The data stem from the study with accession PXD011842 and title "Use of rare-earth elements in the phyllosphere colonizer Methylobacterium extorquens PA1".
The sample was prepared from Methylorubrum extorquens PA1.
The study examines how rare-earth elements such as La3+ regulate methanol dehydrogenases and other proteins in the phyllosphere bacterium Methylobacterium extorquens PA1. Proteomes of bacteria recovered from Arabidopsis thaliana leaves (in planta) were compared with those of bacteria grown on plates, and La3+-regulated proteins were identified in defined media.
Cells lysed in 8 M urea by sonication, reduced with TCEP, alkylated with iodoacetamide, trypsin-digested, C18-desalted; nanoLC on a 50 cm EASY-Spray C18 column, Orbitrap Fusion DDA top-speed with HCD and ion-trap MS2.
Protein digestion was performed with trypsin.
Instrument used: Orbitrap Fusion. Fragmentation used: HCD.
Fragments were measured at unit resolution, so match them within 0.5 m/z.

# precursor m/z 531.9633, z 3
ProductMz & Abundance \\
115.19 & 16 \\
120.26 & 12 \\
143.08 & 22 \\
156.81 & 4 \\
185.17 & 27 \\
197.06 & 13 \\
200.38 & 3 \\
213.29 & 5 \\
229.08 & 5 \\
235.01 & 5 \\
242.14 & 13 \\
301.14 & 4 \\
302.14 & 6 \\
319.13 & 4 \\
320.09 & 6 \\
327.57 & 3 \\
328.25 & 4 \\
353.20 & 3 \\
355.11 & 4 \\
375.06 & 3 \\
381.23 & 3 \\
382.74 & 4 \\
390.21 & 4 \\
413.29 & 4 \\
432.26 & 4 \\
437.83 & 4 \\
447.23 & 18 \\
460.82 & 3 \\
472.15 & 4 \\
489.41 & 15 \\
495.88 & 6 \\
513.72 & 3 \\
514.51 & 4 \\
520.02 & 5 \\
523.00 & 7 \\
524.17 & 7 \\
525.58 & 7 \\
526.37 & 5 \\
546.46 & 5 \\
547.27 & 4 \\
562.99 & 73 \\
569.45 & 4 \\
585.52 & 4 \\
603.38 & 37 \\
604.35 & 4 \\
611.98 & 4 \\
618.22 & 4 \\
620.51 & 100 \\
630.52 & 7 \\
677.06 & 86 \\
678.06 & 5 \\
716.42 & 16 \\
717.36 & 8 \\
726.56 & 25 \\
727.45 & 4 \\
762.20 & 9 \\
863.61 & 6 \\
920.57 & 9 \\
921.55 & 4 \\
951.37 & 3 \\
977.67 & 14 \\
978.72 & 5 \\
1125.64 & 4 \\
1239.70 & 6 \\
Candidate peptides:
1. AAVIDFGGFLGVGSRK - confident, 99%
Modifications: none
Theoretical neutral mass: 1592.8675 Da
Intensity explained: 72%
Cleavages seen: 13 of 15
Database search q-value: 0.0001
Neutral mass: 1592.868 Da
Order not fixed by the main ion series: S14-K16
Annotation:
620.51: y12++
677.06: y13++
562.99: y11++
603.38: y6
726.56: y14++
143.08: b2
447.23: y4
716.42: y7
115.19: a2
489.41: y10++
977.67: y10
242.14: b3
120.26: imm. F
920.57: y9
762.20: y15++
717.36: y7 13C
1239.70: y12
863.61: y8
978.72: y10 13C
546.46: y5
604.35: y6 13C
355.11: b4
432.26: y8++
921.55: y9 13C
390.21: y3
460.82: y9++